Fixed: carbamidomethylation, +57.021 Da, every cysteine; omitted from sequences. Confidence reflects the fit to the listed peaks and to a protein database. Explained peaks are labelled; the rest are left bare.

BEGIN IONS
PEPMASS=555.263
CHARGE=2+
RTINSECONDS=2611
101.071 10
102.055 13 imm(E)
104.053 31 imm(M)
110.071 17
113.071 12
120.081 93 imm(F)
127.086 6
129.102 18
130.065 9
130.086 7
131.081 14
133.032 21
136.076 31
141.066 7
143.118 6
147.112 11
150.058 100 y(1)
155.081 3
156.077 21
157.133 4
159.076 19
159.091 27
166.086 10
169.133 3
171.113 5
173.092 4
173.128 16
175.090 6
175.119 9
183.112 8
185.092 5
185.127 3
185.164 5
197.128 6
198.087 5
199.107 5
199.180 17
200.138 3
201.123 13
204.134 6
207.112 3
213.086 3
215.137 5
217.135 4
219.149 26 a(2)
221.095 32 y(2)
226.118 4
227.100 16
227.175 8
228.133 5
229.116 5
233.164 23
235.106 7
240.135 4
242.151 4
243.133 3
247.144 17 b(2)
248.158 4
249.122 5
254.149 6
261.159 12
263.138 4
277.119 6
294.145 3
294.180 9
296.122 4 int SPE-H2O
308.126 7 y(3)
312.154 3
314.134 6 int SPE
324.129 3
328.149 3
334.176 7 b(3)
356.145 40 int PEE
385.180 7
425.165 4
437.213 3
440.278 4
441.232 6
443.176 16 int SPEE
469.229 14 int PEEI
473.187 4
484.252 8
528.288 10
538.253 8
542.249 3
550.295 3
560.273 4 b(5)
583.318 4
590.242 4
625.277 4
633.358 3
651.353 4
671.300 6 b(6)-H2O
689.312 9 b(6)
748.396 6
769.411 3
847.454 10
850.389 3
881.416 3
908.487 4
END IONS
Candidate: VFSPEEISAM, 99%
Intensity explained: 40%
Cleavages seen: 7 of 9
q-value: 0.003
Residues whose order the peaks leave open: V1-F2, P4-E5

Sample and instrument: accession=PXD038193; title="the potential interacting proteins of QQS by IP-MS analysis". Organism: Arabidopsis thaliana. Sample conditions: material: anthers; time: flower stage 12-15; genotype: wild type; extract: anti-FLAG immunoprecipitation. The protease here was trypsin. Data were collected with HCD fragmentation on LTQ.